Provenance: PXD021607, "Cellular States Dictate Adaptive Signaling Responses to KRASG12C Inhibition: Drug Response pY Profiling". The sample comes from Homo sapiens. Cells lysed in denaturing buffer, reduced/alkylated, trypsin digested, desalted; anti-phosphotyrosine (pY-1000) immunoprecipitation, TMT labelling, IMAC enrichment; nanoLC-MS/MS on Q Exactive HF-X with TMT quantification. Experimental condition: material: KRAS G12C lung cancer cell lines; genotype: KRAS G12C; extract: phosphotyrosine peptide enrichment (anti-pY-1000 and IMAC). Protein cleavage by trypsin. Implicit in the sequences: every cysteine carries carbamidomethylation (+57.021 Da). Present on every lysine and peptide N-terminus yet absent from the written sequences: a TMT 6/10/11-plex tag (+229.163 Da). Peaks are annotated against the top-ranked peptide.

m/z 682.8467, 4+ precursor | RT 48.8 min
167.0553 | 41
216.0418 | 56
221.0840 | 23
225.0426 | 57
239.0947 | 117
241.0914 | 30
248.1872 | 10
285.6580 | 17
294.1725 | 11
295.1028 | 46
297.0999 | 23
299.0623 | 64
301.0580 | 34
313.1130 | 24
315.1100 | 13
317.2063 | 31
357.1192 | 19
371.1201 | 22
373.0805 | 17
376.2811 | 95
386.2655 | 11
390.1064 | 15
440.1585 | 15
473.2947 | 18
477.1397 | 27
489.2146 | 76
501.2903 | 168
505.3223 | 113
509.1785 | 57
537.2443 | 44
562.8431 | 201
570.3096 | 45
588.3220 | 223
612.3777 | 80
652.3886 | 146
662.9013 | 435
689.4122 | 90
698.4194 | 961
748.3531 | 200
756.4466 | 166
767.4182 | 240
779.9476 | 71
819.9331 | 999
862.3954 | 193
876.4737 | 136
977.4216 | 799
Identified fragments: 819.9331 (y9^2); 698.4194 (y8^2); 977.4216 (b7); 662.9013 (y7^2); 767.4182 (y4); 588.3220 (b4); 562.8431 (y5^2); 748.3531 (b5); 862.3954 (b6); 501.2903 (b3); 652.3886 (y3); 876.4737 (y10^2); 505.3223 (y2); 376.2811 (y1); 689.4122 (y8-18^2); 612.3777 (y6^2); 216.0418 (imm. Y(ph)); 570.3096 (b4-18); 317.2063 (b1); 477.1397 (internal-SCND); 473.2947 (a3); 386.2655 (a2)
Best match: SPSSCNDLY[+79.9663]ATVKDFEK [almost certain]
Modifications: phosphorylation on Y9; Precursor error: +5.2 ppm; Explained intensity: 84%; Bonds covered: 15 of 16; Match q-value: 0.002; Protein's organism: Homo sapiens; Residues whose order the peaks leave open: P2-S3